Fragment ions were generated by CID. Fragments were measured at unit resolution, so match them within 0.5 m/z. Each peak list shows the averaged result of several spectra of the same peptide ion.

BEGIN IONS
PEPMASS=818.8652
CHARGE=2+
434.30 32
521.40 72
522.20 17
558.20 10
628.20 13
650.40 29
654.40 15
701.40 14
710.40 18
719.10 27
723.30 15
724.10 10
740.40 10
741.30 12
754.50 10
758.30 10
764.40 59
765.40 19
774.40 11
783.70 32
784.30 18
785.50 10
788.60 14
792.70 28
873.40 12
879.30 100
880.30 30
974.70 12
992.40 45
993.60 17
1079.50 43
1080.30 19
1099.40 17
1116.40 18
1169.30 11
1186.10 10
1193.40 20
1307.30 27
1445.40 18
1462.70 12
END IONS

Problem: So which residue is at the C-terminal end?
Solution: Arginine, R.

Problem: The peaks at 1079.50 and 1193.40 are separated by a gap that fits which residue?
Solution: The residue matching the gap of 113.90 is asparagine (N), residue mass 114.04.

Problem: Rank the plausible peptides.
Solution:
- SLENNSLDNESC[+57.0215]VR [very strong, 99%]

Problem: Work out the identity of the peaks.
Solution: {"879.30": "y7+", "521.40": "y4+", "764.40": "y6+", "992.40": "y8+", "1079.50": "y9+", "434.30": "y3+", "880.30": "y7+ M+1", "650.40": "y5+", "719.10": "y12++", "1193.40": "y10+", "765.40": "y6+ M+1", "1080.30": "y9+ M+1", "1116.40": "b10+", "1099.40": "b10-NH3+", "993.60": "y8+ M+1", "654.40": "y11++", "628.20": "b6-NH3+", "1462.70": "b13+", "741.30": "b7-NH3+", "873.40": "b8+", "758.30": "b7+", "558.20": "b5+", "740.40": "b7-H2O+"}

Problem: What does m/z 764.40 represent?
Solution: The m/z 764.40 peak is y6+, meaning the last 6 residues (NESCVR), charge 1+.

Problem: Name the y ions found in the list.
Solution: y3, y4, y5, y6, y7, y8, y9, y10, y11 and y12.

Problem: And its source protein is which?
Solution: Aspartyl aminopeptidase 1 (ape4, O36014), residues 277 to 290.

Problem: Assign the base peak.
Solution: Ion: y7+. m/z: 879.30. Corresponds to the last 7 residues (DNESCVR), charge 1+.